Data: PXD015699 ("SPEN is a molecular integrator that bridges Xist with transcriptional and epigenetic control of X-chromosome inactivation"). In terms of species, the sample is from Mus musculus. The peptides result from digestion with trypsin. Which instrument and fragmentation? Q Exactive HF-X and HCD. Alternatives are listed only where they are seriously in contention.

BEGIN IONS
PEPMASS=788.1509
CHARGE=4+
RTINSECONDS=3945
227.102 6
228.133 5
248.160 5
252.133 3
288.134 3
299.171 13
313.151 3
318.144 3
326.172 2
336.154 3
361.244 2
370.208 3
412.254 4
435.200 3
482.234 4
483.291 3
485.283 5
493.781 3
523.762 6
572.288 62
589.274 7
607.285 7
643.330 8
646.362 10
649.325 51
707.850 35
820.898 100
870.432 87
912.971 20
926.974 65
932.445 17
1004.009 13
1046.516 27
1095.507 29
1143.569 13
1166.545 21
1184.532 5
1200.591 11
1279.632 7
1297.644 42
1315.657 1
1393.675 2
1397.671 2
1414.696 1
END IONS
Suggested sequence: RIPRFEEVEEEPEVIPGPPSESPGMLTK (very likely)
Modified residues: none; Formula: C139H221N35O46S; Calculated mass: 3148.5751 Da; Precursor error: -0.2 ppm; Bond coverage: 11 of 27; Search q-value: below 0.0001; Taxon: Mus musculus; Observed mass: 3148.574 Da; Order not fixed by the main ion series: R1-E10, P12-E13, P19-S22, P23-M25, T27-K28
Matched peaks: y2 at 248.160, y3 at 361.244, y6 at 646.362, y10 at 1046.516, y10^2 at 523.762, y11 at 1143.569, y11^2 at 572.288, y12 at 1200.591, y13 at 1297.644, y13^2 at 649.325, b10^2 at 643.330, b11 at 1414.696, b11^2 at 707.850, b13^2 at 820.898, b14^2 at 870.432, b15^2 at 926.974, b17^2 at 1004.009, y9-17 at 932.445, y13-18 at 1279.632, b11-17 at 1397.671, int. EP at 227.102, int. PGP at 252.133, int. PEV at 326.172